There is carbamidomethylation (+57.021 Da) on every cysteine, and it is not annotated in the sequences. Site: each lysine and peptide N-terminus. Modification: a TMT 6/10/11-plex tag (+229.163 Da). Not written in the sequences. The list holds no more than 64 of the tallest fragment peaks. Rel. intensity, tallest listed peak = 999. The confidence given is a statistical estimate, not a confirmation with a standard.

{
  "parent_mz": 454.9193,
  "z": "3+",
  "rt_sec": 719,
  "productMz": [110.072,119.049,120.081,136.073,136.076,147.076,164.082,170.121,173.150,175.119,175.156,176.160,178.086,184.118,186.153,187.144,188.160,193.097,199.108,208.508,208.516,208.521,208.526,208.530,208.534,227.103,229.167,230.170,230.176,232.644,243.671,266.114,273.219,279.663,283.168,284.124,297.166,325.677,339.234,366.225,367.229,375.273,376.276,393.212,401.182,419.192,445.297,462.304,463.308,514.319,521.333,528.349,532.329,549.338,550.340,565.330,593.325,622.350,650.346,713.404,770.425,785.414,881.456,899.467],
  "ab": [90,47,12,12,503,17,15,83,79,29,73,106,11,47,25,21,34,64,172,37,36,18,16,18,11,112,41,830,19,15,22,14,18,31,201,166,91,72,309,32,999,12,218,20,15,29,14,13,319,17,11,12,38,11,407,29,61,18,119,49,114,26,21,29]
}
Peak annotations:
H immonium 110.072
Y immonium 136.076
b1^2 184.118
PE-CO internal 199.108
PE internal 227.103
intact tag 230.170
b2^2 232.644
PEG-H2O internal 266.114
PEG internal 284.124
b3^2 297.166
b4^2 325.677
a1 339.234
b1 367.229
y1 376.276
y2-H2O 445.297
y2 463.308
y3-H2O 532.329
y3 550.340
a3 565.330
b3 593.325
a4 622.350
b4 650.346
y4 713.404
y5 770.425
y6-H2O 881.456
y6 899.467
Interpretation: HPEGYSSK, near certain
Elemental formula: C55[13C]8H97N13[15N]2O18
Monoisotopic mass: 1361.7345 Da
Precursor mass error: +1.1 ppm
Bonds covered: 7 of 7
Protein match: FERM domain-containing protein 5 (FRMD5, Q7Z6J6)
Protein positions: 153-160
Precursor neutral mass: 1361.736 Da

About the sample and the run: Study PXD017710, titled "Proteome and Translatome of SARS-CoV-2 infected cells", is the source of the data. Species: Homo sapiens. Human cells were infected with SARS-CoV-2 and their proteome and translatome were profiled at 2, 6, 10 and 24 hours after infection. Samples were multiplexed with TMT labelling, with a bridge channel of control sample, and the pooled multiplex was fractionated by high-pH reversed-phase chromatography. The digesting enzyme was trypsin. Instrument = Q Exactive HF; fragmentation = HCD.